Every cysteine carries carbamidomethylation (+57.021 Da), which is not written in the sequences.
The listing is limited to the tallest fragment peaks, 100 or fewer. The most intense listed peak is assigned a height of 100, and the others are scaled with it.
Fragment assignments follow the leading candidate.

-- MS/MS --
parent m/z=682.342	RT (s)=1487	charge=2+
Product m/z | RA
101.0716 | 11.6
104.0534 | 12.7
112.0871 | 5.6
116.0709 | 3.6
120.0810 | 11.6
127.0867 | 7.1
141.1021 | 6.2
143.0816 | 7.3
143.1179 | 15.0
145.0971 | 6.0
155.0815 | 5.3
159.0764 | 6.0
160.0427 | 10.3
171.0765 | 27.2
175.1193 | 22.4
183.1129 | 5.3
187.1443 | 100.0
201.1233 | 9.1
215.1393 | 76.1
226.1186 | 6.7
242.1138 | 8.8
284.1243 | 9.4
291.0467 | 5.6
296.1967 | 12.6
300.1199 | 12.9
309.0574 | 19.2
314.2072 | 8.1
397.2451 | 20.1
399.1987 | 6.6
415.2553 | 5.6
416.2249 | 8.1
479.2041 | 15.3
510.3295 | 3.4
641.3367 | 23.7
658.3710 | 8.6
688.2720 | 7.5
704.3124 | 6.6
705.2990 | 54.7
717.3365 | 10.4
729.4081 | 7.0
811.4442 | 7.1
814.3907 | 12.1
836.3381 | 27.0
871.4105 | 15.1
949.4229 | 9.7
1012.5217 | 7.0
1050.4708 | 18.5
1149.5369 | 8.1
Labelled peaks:
y1	175.12
y4	479.20
y6	705.30
y7	836.34
y8	949.42
y9	1050.47
y10	1149.54
b2	215.14
b3	314.21
b4	415.26
y6-NH3	688.27
b3-H2O	296.20
b4-H2O	397.25
b5-H2O	510.33
a2	187.14
VT-H2O internal	183.11
VT internal	201.12
PQ[Deamidated]G internal	284.12
Imm-M	104.05
Imm-R-NH3	112.09
Putative IDs:
* TLVTIMPQ[Deamidated]GSCR - 95%
Mods: deamidation on Q8
Elemental formula: C56H98N16O19S2
Share of listed intensity explained: 60%
Bonds covered: 7 of 11
Order taken from the database: T1-L2, P7-Q8, G9-C11

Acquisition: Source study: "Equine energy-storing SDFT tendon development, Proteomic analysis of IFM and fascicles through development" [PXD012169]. organism=Equus caballus. The sample: material: superficial digital flexor tendon fascicles; time: 1-2 years. Digest: trypsin. Mass spectrometer: Q Exactive.